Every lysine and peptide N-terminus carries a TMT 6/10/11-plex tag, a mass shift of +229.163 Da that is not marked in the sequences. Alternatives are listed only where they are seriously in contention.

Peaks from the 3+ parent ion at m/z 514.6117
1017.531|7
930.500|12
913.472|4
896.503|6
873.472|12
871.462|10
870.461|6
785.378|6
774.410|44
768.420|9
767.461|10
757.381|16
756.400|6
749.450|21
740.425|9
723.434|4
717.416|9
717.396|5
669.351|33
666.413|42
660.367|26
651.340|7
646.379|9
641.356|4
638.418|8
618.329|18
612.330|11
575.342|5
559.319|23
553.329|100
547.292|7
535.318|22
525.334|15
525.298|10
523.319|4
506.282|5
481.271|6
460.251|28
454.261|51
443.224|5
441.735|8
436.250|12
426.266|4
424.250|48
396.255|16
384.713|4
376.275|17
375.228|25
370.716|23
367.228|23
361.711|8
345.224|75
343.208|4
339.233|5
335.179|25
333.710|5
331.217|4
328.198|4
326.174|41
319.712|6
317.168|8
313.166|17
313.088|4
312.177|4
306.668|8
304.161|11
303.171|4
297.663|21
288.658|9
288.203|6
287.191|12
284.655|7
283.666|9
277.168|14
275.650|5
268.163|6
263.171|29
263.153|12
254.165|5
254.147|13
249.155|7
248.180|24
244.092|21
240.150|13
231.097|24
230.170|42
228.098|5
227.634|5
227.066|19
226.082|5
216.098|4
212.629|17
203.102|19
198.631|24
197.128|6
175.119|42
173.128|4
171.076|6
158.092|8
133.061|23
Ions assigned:
175.119 y1
288.203 y2
345.224 y3
460.251 y4
559.319 y5
660.367 y6
774.410 y7
873.472 y8
930.500 y9
1017.531 y10
287.191 b1
424.250 b2
212.629 b2^2+
525.298 b3
263.153 b3^2+
612.330 b4
306.668 b4^2+
669.351 b5
335.179 b5^2+
768.420 b6
384.713 b6^2+
441.735 b7^2+
158.092 y1-NH3
328.198 y3-NH3
443.224 y4-NH3
756.400 y7-H2O
757.381 y7-NH3
913.472 y9-NH3
254.147 b3-H2O^2+
297.663 b4-H2O^2+
651.340 b5-H2O
326.174 b5-H2O^2+
396.255 a2
641.356 a5
740.425 a6
216.098 int(NT)
230.170 cleaved tag
Candidate sequences:
#1 GHTSGVNTVDGIR: 99%
Mods: only the fixed ones; Elemental formula: C61[13C]4H109N20[15N]O22; Monoisotopic mass: 1540.8161 Da; Matched intensity: 44%; Bonds covered: 12 of 12; Species: Drosophila melanogaster; Stretches of unproven order: none

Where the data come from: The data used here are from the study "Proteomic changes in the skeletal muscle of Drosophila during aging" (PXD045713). Organism(s): Drosophila melanogaster. Protein cleavage by trypsin. The spectra come from Orbitrap Fusion, and fragmentation was by HCD.